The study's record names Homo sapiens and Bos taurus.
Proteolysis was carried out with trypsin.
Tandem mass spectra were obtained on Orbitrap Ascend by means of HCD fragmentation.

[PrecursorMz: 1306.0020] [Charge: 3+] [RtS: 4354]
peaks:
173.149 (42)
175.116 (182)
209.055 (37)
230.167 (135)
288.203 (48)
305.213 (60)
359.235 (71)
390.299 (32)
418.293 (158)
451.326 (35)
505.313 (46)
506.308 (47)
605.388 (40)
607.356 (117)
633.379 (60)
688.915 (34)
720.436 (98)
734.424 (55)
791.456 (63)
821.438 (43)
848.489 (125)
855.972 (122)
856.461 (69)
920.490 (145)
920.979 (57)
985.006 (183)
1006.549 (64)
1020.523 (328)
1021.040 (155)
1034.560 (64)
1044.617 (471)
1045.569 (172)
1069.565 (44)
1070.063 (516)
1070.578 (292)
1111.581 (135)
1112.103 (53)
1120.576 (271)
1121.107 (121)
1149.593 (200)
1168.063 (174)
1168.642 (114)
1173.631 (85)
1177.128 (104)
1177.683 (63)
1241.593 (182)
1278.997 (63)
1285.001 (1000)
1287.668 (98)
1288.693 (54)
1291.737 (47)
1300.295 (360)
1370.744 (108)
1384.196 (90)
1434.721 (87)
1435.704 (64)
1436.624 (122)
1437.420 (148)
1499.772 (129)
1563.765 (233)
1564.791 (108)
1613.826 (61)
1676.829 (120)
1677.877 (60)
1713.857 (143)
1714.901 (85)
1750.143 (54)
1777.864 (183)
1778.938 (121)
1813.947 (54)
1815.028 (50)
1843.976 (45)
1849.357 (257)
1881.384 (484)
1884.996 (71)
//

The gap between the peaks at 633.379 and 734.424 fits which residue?
Observed 101.045, residue mass 101.048, matched to threonine (T).

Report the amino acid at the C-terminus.
The residue is arginine (R).

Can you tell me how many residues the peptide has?
Residues: 29.

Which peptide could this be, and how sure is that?
(tmtpro)-LSQTSNVDK(tmtpro)EEEAVTIEM(ox)NEPVQLTFALR
Probability: 99%

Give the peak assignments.
y1 = 175.116, y2 = 288.203, cleaved tag = 305.213, y3 = 359.235, a1 = 390.299, b1 = 418.293, y4 = 506.308, a3 = 605.388, y5 = 607.356, b3 = 633.379, y6 = 720.436, b4 = 734.424, b9²⁺ = 791.456, y7 = 848.489, b10²⁺ = 855.972, b11²⁺ = 920.490, b12²⁺ = 985.006, b13²⁺ = 1020.523, b7 = 1034.560, y9 = 1044.617, b14²⁺ = 1070.063, b15-H2O²⁺ = 1111.581, b15²⁺ = 1120.576, b8 = 1149.593, y20²⁺ = 1168.063, y10 = 1173.631, b16²⁺ = 1177.128, y11 = 1287.668, y21²⁺ = 1384.196, y12 = 1434.721, y13-CH4SO = 1499.772, y13 = 1563.765, y14 = 1676.829, y15 = 1777.864

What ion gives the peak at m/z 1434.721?
It is y12 at m/z 1434.721: the last 12 residues (MNEPVQLTFALR), charge 1+.

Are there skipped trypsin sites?
Missed after K9; count 1.

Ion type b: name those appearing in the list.
b1, b3, b4, b7, b8, b9, b10, b11, b12, b13, b14, b15 and b16.

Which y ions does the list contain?
y1, y2, y3, y4, y5, y6, y7, y9, y10, y11, y12, y13, y14, y15, y20 and y21.